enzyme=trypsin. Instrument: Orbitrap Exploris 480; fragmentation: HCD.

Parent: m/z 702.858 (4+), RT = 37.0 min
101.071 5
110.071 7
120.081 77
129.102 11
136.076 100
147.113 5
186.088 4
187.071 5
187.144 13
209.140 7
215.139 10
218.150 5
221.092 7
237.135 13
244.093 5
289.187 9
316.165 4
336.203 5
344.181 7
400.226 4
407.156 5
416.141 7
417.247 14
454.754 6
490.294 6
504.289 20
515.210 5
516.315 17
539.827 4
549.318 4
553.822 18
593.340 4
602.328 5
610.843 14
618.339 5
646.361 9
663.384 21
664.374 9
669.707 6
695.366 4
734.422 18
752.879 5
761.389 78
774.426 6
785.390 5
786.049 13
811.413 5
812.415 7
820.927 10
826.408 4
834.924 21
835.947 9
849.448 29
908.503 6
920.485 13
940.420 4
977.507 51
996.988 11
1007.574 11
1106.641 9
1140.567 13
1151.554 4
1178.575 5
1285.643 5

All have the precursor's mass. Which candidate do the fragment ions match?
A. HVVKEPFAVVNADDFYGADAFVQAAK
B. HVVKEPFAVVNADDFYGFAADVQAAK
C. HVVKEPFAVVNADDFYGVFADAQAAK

It is A, HVVKEPFAVVNADDFYGADAFVQAAK. The number of matched b and y ions is 24 for A, 21 for B and 20 for C.

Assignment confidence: 0.99
Fragment annotation:
147.113,y1+
218.150,y2+
289.187,y3+
417.247,y4+
516.315,y5+
663.384,y6+
734.422,y7+
849.448,y8+
920.485,y9+
977.507,y10+
1140.567,y11+
237.135,b2+
336.203,b3+
593.340,b5+
908.503,b8+
454.754,b8++
1007.574,b9+
504.289,b9++
1106.641,b10+
553.822,b10++
610.843,b11++
646.361,b12++
761.389,b14++
834.924,b15++
129.102,y1-H2O+
602.328,b11-NH3++
695.366,b13-NH3++
752.879,b14-NH3++
826.408,b15-NH3++
209.140,a2+
186.088,NA internal
187.071,AD internal
221.092,YG internal
244.093,GAD internal
316.165,PFA internal
407.156,YGAD internal
416.141,NADD internal
101.071,Imm-Q
110.071,Imm-H
120.081,Imm-F
136.076,Imm-Y
Probable co-eluting peptide: TLEIPADAKGNQFYLDFDGVMSRPK/4 at m/z 703.86, with b2+ 215.139, b3+ 344.181, y5+ 618.339, y7+ 774.426, y10+ 1151.554